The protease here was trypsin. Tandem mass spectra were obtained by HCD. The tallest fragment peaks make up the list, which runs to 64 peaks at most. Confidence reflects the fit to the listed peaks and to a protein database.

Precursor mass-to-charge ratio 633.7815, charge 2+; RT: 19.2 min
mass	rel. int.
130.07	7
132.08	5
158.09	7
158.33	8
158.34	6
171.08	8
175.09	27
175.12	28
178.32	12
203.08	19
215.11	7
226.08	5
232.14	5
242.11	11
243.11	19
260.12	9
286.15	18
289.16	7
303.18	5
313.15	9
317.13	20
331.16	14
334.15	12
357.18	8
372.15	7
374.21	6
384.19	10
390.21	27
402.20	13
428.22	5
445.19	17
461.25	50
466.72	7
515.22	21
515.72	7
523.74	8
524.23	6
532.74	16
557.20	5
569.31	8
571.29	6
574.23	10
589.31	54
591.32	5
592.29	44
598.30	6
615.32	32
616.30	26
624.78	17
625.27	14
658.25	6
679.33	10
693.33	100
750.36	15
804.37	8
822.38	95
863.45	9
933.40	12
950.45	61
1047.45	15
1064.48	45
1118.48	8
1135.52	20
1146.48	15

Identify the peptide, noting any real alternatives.
MANQETMATNR
Confidence: 0.99
Lower-ranked matches: nothing close

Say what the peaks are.
158.09 y1-17, 175.09 a2, 175.12 y1, 203.08 b2, 215.11 int(NQ-28), 243.11 int(NQ), 289.16 y2, 317.13 b3, 372.15 int(NQE), 390.21 y3, 445.19 b4, 461.25 y4, 466.72 y8-18^2+, 523.74 y9-18^2+, 524.23 y9-17^2+, 532.74 y9^2+, 557.20 b5-17, 574.23 b5, 592.29 y5, 624.78 parent-18^2+, 625.27 parent-17^2+, 658.25 b6-17, 693.33 y6, 804.37 y7-18, 822.38 y7, 933.40 y8-17, 950.45 y8, 1047.45 y9-17, 1064.48 y9, 1118.48 y10-17, 1135.52 y10